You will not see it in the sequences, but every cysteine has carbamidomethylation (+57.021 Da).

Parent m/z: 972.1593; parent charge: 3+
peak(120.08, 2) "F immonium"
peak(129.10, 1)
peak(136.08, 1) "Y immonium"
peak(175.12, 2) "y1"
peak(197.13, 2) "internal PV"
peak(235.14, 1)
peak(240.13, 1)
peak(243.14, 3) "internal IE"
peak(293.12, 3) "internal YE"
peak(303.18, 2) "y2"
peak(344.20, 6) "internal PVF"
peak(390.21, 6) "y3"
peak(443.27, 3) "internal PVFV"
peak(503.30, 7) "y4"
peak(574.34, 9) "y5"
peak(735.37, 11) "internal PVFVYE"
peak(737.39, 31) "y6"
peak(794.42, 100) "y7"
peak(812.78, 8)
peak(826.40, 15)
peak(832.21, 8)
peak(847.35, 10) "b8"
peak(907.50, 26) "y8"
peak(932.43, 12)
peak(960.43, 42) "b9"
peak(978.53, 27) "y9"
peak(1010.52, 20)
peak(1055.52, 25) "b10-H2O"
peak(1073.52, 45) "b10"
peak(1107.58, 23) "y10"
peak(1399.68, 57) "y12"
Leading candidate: AIEM[+15.9949]EAEGLIPVFVYEEALGYALSQR
Chance of being right: 0.99
Formula: C132H204N30O42S; Calculated mass: 2913.4470 Da; Precursor mass error: +3.1 ppm; Bond coverage: 14 of 25; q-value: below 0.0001; Organism: Toxoplasma gondii; Precursor neutral mass: 2913.456 Da; Residues whose order the peaks leave open: A1-G8, P11-V14, Y15-E16

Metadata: The study's record names Homo sapiens and Toxoplasma gondii RH. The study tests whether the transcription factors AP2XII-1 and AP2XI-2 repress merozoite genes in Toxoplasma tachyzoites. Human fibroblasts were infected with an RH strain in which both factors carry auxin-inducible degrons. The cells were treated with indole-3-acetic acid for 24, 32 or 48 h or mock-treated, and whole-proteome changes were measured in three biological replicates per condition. Recorded for this sample: strain: RH AP2XII-1 mAID / AP2XI-2 mAID; material: infected human foreskin fibroblast cells; genotype: AP2XII-1 and AP2XI-2 conditional double knockdown (auxin-inducible degron); treatment: indole-3-acetic acid (AP2 depletion); time: 48 h; medium: DMEM with 10% fetal bovine serum. Enzyme: trypsin. Spectra were acquired on Q Exactive HF.